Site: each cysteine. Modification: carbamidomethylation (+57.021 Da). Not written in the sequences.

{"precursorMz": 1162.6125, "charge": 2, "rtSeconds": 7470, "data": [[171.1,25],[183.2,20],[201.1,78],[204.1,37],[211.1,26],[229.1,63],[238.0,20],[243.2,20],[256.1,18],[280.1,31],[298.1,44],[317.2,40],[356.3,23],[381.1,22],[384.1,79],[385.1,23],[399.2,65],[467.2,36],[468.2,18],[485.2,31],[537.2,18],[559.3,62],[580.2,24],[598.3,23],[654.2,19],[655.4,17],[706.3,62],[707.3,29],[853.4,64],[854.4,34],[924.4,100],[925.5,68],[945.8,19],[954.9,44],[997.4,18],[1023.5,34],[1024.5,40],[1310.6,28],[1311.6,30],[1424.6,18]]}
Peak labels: {"204.1": "y2", "317.2": "y3", "559.3": "y5", "706.3": "y6", "853.4": "y7", "924.4": "y8", "1023.5": "y9", "1310.6": "y12", "954.9": "y18++", "229.1": "b2", "211.1": "b2-H2O", "298.1": "b3-H2O", "654.2": "b7-H2O", "997.4": "b10-NH3", "201.1": "a2", "707.3": "y6 M+1", "854.4": "y7 M+1", "925.5": "y8 M+1"}
Peptide candidates:
  [+42.0106]-SVSTPSAQTLSSLVAFFNQLGK: 0.40

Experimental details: In terms of species, the sample is from Salmonella phage SPN3US. Experimental condition: material: cells; medium: M9CA medium with glucose. The peptides result from digestion with trypsin. Source instrument: Orbitrap Fusion Lumos. Fragment tolerance: 0.5 m/z.